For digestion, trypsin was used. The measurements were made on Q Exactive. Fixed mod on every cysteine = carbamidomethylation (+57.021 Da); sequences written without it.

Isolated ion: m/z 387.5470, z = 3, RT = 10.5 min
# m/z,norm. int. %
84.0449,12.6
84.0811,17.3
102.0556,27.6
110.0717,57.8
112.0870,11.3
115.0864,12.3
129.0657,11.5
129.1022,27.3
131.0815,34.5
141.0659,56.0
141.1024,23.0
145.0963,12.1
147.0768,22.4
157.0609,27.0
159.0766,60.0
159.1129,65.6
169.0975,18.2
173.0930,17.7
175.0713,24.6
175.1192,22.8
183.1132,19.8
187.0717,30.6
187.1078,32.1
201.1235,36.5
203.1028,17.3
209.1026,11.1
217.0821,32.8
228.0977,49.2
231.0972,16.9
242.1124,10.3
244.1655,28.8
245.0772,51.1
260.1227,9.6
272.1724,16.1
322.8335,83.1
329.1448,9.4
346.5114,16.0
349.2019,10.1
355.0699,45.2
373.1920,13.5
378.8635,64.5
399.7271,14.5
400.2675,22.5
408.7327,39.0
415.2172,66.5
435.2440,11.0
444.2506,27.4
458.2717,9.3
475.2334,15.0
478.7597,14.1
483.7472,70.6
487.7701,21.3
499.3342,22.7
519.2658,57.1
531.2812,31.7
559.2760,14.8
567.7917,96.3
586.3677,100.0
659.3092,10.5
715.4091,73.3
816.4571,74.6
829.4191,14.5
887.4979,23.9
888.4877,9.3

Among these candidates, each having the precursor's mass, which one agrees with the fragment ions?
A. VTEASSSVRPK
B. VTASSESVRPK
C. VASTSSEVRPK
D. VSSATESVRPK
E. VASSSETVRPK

Choice D, VSSATESVRPK.

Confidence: 99%
Peak annotations: {"y_2 +PK": 244.1655, "y_3 +R": 400.2675, "y_4 +V": 499.3342, "y_5 +S": 586.3677, "y_6 +E": 715.4091, "y_7 +T": 816.4571, "y_7^2+": 408.7327, "y_8 +A": 887.4979, "y_8^2+": 444.2506, "y_9^2+ +S": 487.7701, "y_10^2+ +S": 531.2812, "b_2 +VS": 187.1078, "y_1-18": 129.1022, "y_6-18^2+": 349.2019, "y_7-18^2+": 399.7271, "y_8-18^2+": 435.2440, "y_9-18^2+": 478.7597, "b_2-18": 169.0975, "a_2": 159.1129, "internal-SAT-18": 242.1124, "internal-SAT": 260.1227, "immonium E-18": 84.0449, "immonium K-17": 84.0811, "immonium E": 102.0556, "immonium R-17": 112.0870}